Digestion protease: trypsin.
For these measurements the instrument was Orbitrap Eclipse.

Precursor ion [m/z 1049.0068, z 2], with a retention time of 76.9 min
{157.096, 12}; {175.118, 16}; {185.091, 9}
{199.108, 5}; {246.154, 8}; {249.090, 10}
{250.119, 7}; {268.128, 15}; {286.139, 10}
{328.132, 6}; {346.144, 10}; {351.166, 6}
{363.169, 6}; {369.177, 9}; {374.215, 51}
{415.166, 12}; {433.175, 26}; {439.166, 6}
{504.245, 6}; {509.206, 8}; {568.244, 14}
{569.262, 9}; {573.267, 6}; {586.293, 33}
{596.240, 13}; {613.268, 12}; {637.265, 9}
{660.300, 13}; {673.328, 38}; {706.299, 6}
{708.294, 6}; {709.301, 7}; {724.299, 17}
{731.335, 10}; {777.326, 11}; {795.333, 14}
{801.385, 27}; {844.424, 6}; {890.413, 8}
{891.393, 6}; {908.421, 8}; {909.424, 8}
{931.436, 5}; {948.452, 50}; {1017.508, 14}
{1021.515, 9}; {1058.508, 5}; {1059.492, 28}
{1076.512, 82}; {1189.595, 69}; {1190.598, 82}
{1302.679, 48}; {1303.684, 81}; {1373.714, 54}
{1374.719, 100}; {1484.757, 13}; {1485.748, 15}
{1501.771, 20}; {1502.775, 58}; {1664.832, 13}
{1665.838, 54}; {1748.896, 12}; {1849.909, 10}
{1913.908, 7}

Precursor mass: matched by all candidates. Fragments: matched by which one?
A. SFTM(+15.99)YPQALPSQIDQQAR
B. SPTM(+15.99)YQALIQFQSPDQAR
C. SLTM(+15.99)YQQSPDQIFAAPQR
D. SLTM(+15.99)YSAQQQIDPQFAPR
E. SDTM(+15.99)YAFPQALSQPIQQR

SPTM(+15.99)YQALIQFQSPDQAR, option B. Number of matched b and y ions: 3 for A, 20 for B, 2 for C, 2 for D and 1 for E.

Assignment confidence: near certain
Peak assignments: 175.118 y1; 246.154 y2; 374.215 y3; 586.293 y5; 673.328 y6; 801.385 y7; 948.452 y8; 1076.512 y9; 1189.595 y10; 1302.679 y11; 1373.714 y12; 1501.771 y13; 1664.832 y14; 185.091 b2; 286.139 b3; 433.175 b4; 596.240 b5; 724.299 b6; 795.333 b7; 908.421 b8; 569.262 y5-NH3; 931.436 y8-NH3; 1058.508 y9-H2O; 1059.492 y9-NH3; 1484.757 y13-NH3; 268.128 b3-H2O; 369.177 b4-CH4SO; 415.166 b4-H2O; 660.300 b6-CH4SO; 731.335 b7-CH4SO; 777.326 b7-H2O; 844.424 b8-CH4SO; 890.413 b8-H2O; 891.393 b8-NH3; 157.096 a2; 568.244 a5; 199.108 int. PT; 249.090 int. TM(+15.99); 328.132 int. PTM(+15.99)-H2O; 346.144 int. PTM(+15.99); 363.169 int. YQA; 439.166 int. M(+15.99)YQ; 509.206 int. PTM(+15.99)Y; 637.265 int. PTM(+15.99)YQ; 909.424 b8 iso1; 1190.598 y10 iso1; 1485.748 y13-NH3 iso1